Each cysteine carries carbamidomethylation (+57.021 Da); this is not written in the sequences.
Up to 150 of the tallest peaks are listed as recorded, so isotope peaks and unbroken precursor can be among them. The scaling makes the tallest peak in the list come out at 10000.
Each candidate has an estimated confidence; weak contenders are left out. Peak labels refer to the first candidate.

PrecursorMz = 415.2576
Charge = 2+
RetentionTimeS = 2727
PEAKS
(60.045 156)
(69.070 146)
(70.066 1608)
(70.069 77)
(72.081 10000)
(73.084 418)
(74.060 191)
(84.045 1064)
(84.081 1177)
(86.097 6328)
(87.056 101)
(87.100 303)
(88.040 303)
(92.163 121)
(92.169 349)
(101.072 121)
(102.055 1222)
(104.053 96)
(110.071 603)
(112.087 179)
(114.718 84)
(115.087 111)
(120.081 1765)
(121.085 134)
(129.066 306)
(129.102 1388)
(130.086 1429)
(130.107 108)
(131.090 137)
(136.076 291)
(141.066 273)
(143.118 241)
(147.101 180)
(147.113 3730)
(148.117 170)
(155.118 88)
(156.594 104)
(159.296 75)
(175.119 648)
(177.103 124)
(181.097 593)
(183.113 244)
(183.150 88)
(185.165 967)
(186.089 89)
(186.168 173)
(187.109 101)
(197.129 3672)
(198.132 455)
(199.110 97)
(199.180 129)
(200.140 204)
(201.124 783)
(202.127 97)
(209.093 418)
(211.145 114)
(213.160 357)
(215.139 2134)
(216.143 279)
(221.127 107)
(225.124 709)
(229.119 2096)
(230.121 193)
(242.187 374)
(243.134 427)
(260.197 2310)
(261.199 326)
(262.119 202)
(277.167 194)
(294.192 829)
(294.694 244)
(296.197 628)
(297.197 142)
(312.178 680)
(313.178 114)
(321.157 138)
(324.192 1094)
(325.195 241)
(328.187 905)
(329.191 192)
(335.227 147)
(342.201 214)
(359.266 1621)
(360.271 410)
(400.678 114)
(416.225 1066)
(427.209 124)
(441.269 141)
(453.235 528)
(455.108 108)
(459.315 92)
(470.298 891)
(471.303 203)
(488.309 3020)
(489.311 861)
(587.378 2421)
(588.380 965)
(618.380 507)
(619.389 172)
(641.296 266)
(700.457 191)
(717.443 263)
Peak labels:
Imm-V	72.081
Imm-V M+1	73.084
Imm-E-H2O	84.045
Imm-K-NH3	84.081
Imm-L/I	86.097
Imm-L/I M+1	87.100
a1	102.055
y1-H2O	129.102
y1-NH3	130.086
y1-H2O M+1	130.107
y1-NH3 M+1	131.090
y1	147.113
y1 M+1	148.117
LV-CO internal	185.165
LV-CO internal M+1	186.168
VE-CO internal	201.124
VE-CO internal M+1	202.127
LV internal	213.160
a2	215.139
a2 M+1	216.143
b2-H2O	225.124
VE internal	229.119
VE internal M+1	230.121
y2-H2O	242.187
b2	243.134
y2	260.197
y2 M+1	261.199
y5 2+	294.192
y5 2+ M+1	294.694
b3-H2O	324.192
b3-H2O M+1	325.195
VEV internal	328.187
VEV internal M+1	329.191
b3	342.201
y3	359.266
y3 M+1	360.271
LVEV internal	441.269
b4-H2O	453.235
y4-H2O	470.298
y4-H2O M+1	471.303
y4	488.309
y4 M+1	489.311
y5	587.378
y5 M+1	588.380
y6	700.457
Interpretation: ELVEVLK, probability 50%; alternatively ELVEVIK, probability 50%

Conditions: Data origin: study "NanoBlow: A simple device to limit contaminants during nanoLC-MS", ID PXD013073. Biological source: Mus musculus. The sample: material: brain tryptic digest; dose: 100 ng peptide injected. Protease: trypsin. Which instrument and fragmentation? Q Exactive and HCD.